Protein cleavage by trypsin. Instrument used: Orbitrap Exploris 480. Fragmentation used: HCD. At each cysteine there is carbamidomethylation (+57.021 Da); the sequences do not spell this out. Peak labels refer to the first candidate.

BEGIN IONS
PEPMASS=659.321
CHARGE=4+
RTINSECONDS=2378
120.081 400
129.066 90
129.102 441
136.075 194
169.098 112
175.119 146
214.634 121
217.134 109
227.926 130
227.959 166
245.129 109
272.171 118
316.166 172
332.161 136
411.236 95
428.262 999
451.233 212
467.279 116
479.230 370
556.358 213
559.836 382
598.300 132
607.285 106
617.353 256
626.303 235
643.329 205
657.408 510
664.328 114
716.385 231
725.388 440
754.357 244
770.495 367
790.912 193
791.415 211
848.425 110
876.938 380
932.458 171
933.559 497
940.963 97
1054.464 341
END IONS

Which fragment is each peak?
mz,ion
175.12,y1+
428.26,y4+
214.63,y4++
556.36,y5+
657.41,y6+
770.50,y7+
933.56,y8+
467.28,y8++
559.84,y10++
617.35,y11++
725.39,y13++
790.91,y14++
848.43,y15++
876.94,y16++
940.96,y17++
245.13,b2+
316.17,b3+
479.23,b4+
626.30,b5+
754.36,b6+
1054.46,b9+
411.24,y4-NH3+
716.39,y13-H2O++
932.46,y17-NH3++
217.13,a2+
451.23,a4+
598.30,a5+
169.10,internal PA
332.16,internal PAY
607.29,internal PAYFQ
120.08,imm. F
136.08,imm. Y
791.42,y14++ 13C

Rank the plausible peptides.
1. FPAYFQQGDMESN(+0.98)GKYITKPGVR | 0.95